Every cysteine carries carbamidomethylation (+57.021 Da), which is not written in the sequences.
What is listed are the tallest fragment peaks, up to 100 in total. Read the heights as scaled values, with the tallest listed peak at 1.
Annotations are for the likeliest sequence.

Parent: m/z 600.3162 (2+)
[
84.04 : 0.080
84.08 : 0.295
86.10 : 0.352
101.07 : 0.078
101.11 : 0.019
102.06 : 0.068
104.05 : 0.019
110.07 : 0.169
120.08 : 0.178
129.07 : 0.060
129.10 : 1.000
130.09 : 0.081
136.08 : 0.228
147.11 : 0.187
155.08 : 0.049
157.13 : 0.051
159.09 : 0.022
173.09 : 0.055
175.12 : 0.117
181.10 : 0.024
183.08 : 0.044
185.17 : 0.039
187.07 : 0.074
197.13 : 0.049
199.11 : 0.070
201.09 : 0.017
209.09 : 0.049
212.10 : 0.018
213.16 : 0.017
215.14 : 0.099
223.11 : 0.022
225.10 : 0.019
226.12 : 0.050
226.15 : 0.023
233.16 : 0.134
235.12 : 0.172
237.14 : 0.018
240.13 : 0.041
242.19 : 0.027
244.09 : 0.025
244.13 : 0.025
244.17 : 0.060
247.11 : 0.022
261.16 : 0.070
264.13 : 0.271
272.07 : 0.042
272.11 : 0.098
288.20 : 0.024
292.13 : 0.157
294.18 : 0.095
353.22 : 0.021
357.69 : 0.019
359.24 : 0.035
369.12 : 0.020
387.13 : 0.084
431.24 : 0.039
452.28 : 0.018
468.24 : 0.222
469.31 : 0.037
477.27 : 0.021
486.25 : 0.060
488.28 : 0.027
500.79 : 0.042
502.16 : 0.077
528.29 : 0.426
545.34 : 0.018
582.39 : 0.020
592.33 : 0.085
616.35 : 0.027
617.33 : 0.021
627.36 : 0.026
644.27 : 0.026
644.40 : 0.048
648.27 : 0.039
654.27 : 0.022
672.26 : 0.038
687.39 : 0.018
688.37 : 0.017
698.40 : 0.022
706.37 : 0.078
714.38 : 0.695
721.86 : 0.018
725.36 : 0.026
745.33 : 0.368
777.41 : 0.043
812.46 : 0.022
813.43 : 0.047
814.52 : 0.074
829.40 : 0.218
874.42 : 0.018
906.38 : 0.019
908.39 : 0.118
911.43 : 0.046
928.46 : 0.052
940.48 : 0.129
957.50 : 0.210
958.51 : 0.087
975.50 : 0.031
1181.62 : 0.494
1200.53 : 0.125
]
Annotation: 714.38: y6; 86.10: immonium L/I; 84.08: immonium K-NH3; 468.24: b4-H2O; 829.40: y7; 957.50: y8; 940.48: y8-NH3; 175.12: y1; 215.14: a2; 84.04: immonium E-H2O; 102.06: a1; 486.25: b4; 359.24: y3; 488.28: y4; 288.20: y2; 353.22: b3-H2O; 617.33: y5; 357.69: y6++; 101.11: immonium K
Candidate sequences:
- ELKDPEEALR	99%
Monoisotopic mass: 1198.6194 Da | Precursor error: -1.3 ppm | Intensity explained: 29% | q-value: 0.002 | From protein: Beta-lactamase (NEMVEDRAFT_v1g246955, A7SRL2) | Location: 80-89 | Order not fixed by the main ion series: E1-L2

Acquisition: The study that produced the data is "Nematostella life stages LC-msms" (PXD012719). Species sampled: Nematostella vectensis. Eggs dejellied with cysteine; lysis in 8 M urea/ammonium bicarbonate, DTT/iodoacetamide, trypsin digestion, C18 StageTip desalting; nanoUHPLC 180-min gradient on 50 cm PepMap C18, Q Exactive Plus, data-dependent top-15 HCD. Peptides were generated by digestion with trypsin. Processing: isotope clusters collapsed and converted to charge 1; other peaks left as measured.